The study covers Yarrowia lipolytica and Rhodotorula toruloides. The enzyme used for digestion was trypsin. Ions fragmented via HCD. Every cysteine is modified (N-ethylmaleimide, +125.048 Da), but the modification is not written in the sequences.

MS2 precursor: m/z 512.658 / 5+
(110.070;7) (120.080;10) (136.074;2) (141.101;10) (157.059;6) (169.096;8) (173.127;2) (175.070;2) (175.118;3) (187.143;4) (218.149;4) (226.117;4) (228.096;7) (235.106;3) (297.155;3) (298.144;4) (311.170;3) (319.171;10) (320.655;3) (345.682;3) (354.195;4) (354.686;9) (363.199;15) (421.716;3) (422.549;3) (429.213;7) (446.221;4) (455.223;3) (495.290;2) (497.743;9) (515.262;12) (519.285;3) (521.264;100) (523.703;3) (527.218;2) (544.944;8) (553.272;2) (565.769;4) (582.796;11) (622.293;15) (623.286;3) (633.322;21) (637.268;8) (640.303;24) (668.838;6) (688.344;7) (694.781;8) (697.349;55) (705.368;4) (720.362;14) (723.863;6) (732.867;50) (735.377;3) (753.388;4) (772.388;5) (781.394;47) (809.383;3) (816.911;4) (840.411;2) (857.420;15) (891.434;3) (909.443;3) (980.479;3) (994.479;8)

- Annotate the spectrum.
  - y1 +R, 175.118
- y3 +GS, 319.171
- y5 +SL, 519.285
- y7 +SN, 720.362
- y8 +H, 857.420
- y8²⁺, 429.213
- y9 +H, 994.479
- y9²⁺, 497.743
- y11²⁺ +GL, 582.796
- y12³⁺ +T, 422.549
- y13²⁺ +A, 668.838
- y14²⁺ +G, 697.349
- y15²⁺ +A, 732.867
- y16²⁺ +P, 781.394
- y16³⁺, 521.264
- y17²⁺ +A, 816.911
- y17³⁺, 544.944
- b5, 553.272
- b6 +S, 640.303
- b6²⁺, 320.655
- b7 +L, 753.388
- b8 +S, 840.411
- y14-H2O²⁺, 688.344
- y15-H2O²⁺, 723.863
- y16-H2O²⁺, 772.388
- b6-H2O, 622.293
- b7-H2O, 735.377
- b9-H2O, 909.443
- b9-H2O²⁺, 455.223
- b10-H2O, 980.479
- a2, 187.143
- internal-AP-CO, 141.101
- internal-SS-H2O, 157.059
- internal-AP, 169.096
- internal-SS, 175.070
- internal-PAG, 226.117
- internal-APAG, 297.155
- Imm-H, 110.070

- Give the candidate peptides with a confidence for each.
  - LTHSNSLSSAPAGATGLHHSNSLGSR (very high, 99%)

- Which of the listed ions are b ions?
  b5, b6, b7 and b8.